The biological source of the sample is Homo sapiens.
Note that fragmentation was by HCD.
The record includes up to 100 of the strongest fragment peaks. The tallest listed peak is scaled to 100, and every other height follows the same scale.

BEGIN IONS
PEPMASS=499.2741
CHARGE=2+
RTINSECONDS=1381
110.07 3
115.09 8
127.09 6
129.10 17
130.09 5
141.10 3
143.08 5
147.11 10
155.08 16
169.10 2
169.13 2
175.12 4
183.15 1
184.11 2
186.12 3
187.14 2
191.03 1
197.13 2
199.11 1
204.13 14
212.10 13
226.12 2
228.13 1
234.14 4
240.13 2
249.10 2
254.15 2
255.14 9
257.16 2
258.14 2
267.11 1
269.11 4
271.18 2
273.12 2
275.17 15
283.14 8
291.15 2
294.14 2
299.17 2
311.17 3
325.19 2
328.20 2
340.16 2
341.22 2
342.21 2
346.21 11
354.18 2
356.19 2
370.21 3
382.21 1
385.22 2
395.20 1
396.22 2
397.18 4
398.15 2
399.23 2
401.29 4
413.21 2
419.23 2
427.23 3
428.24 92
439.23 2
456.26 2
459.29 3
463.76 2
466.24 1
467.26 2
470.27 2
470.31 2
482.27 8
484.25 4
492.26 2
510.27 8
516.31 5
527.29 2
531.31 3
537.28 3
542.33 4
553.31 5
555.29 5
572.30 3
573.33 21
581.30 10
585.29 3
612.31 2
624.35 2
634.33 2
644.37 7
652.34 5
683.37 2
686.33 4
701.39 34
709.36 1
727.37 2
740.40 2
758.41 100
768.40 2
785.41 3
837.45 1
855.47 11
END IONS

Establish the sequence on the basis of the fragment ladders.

The precursor at m/z 499.2741, charge 2+, has a neutral mass of 996.534 Da.

y ladder as read from the C-terminus, with water plus a proton (19.018) as the base:
y1 147.11: +128.09 = K
y2 204.13: +57.02 = G
y3 275.17: +71.04 = A
y4 346.21: +71.04 = A
y5 459.29: +113.08 = L/I
y6 516.31: +57.02 = G
y7 573.33: +57.02 = G
y8 644.37: +71.04 = A
y9 701.39: +57.02 = G
y10 758.41: +57.02 = G
y11 855.47: +97.06 = P
Gap between the last y ion and the whole peptide (MH+): 142.07 = a gap consistent with A + A

b ladder, read from the N-terminal end, beginning with a proton (1.007):
b2 143.08: +142.07 = a gap consistent with A + A
b3 240.13: +97.05 = P
b(n) 354.18: +114.05 = a gap consistent with N, or G + G
b(n) 652.34: +298.16 = a stretch of undetermined residues

These steps get as far as {142.07}PGGAGGLAAGK, leaving the gaps open. Mass does not tell L from I, so L stands for either.

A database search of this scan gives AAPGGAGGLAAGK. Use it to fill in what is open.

AA accounts for the 142.07 gap (calc. 142.074).
Peptide mass: 996.535 Da (calculated).

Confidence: 0.99
Fragment assignments: a2 (115.09), internal PG-CO (127.09), y1-H2O (129.10), y1-NH3 (130.09), internal AP-CO (141.10), b2 (143.08), y1 (147.11), internal PG (155.08), internal AP (169.10), y2-H2O (186.12), y2 (204.13), internal PGG (212.10), internal APG (226.12), internal GGL (228.13), b3 (240.13), y3-H2O (257.16), y3-NH3 (258.14), y3 (275.17), internal APGG (283.14), internal AGGL (299.17), y4-H2O (328.20), internal PGGAG (340.16), y4 (346.21), b5 (354.18), internal PGGAGG (397.18), y11^2 (428.24), y5 (459.29), y12^2 (463.76), y6 (516.31), y7 (573.33), a9 (624.35), b9-H2O (634.33), y8 (644.37), b9 (652.34), y9 (701.39), y10 (758.41), y11 (855.47)